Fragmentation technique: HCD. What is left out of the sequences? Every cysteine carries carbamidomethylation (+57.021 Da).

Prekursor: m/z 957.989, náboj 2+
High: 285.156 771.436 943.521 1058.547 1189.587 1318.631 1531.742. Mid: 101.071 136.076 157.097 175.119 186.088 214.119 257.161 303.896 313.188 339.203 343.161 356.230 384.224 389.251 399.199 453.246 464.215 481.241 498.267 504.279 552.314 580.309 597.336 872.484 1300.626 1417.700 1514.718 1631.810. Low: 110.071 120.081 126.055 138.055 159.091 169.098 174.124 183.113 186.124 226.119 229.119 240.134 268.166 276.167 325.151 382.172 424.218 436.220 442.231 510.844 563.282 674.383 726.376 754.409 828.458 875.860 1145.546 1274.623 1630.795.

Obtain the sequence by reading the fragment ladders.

The neutral mass of the precursor (m/z 957.989, 2+) is 1913.963 Da.

Series: y; read from: C-terminus; start: water plus a proton (19.018):
y1 175.119: +156.101 = R
y2 276.167: +101.048 = T
y3 389.251: +113.084 = L/I
y4 504.279: +115.028 = D
y6 674.383: +170.104 = a gap, perhaps A + V, or G + L/I
y7 771.436: +97.053 = P
y8 872.484: +101.048 = T
y9 943.521: +71.037 = A
y10 1058.547: +115.026 = D
y11 1189.587: +131.040 = M
y12 1318.631: +129.044 = E
y13 1417.700: +99.069 = V
y14 1531.742: +114.042 = N
Subtracting the last y ion from MH+: 383.23 = a gap, not read here

b ladder (N-terminus first), start = proton (1.007):
b(n) 157.097: +156.090 = a gap, perhaps R, or G + V
b(n) 285.156: +128.059 = Q
b(n) 384.224: +99.068 = V
b(n) 498.267: +114.043 = N
b(n) 597.336: +99.069 = V
b(n) 726.376: +129.040 = E

So far the sequence reads <156.090>QVNVEMDATP<170.104>DLTR, with masses in place of the unread parts. Each L may be isoleucine.

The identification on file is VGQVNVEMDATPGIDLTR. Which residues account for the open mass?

156.090: VG, 156.090 by calculation
170.104: GI, 170.106 by calculation
Its calculated mass is 1913.952 Da, and the precursor gives 1913.963.

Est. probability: 0.99
Fragment assignments: 101.07 = imm. Q; 157.10 = b2; 175.12 = y1; 186.09 = int GQ; 186.12 = int VN-CO; 214.12 = int VN; 229.12 = int VE; 257.16 = a3; 268.17 = int PGI; 276.17 = y2; 285.16 = b3; 313.19 = int VNV; 325.15 = int NVE-H2O; 343.16 = int NVE; 356.23 = a4; 384.22 = b4; 389.25 = y3; 399.20 = int GQVN; 442.23 = int VNVE; 481.24 = b5-NH3; 498.27 = b5; 504.28 = y4; 580.31 = b6-NH3; 597.34 = b6; 674.38 = y6; 726.38 = b7; 754.41 = y7-NH3; 771.44 = y7; 872.48 = y8; 943.52 = y9; 1058.55 = y10; 1189.59 = y11; 1300.63 = y12-H2O; 1318.63 = y12; 1417.70 = y13; 1514.72 = y14-NH3; 1531.74 = y14